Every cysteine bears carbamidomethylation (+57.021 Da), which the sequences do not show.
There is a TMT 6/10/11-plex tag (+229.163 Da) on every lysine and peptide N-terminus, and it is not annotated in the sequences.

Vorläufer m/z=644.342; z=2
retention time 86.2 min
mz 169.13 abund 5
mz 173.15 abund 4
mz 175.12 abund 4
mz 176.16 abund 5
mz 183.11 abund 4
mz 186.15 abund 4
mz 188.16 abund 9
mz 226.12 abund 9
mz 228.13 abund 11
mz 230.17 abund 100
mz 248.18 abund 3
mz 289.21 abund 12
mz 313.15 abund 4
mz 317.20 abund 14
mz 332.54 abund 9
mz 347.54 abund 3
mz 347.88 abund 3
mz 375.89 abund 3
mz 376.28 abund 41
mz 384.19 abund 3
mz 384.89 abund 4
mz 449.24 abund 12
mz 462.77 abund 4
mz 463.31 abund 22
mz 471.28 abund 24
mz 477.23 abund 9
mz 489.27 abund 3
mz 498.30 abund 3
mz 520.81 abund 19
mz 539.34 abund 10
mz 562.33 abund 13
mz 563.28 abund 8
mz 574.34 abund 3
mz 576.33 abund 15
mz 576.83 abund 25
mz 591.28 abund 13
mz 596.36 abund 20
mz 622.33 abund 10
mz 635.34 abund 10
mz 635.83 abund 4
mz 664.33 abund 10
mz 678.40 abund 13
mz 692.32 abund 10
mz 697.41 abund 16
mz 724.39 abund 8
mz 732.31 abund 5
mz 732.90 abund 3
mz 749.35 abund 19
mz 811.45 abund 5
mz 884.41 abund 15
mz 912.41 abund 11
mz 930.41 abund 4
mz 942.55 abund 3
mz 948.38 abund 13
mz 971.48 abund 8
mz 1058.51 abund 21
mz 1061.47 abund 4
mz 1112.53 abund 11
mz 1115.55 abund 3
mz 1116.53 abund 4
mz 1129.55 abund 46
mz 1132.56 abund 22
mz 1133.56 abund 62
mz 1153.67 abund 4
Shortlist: {"SCNTGYK": 0.99}
PTMs: only the fixed ones
Elemental formula: C49[13C]8H92N12[15N]2O17S
Monoisotopic mass: 1286.6695 Da
Matched intensity: 44%
Backbone bonds with an ion: 6 of 6
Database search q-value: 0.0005
Measured neutral mass: 1286.669 Da
Termini: one end was not made by the enzyme
Order taken from the database: none
Peak labels: {"whole tag": 230.17, "a1": 289.21, "b1": 317.20, "y1": 376.28, "a2": 449.24, "b2": 477.23, "y2": 539.34, "a3": 563.28, "b3": 591.28, "y3": 596.36, "prec-H2O^2": 635.34, "prec-NH3^2": 635.83, "a4": 664.33, "b4": 692.32, "y4": 697.41, "b5-NH3": 732.31, "b5": 749.35, "y5": 811.45, "a6": 884.41, "b6": 912.41, "y6": 971.48}

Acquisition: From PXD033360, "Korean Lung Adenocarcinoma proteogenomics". Sample: Homo sapiens. Sample conditions: material: lung tissue; clinical group: never-smoker lung adenocarcinoma without EGFR or ALK alteration; extract: tryptic peptides, high-pH reversed-phase fraction, global proteome; fraction: 20. enzyme=trypsin. Instrument and fragmentation method: Q Exactive, HCD.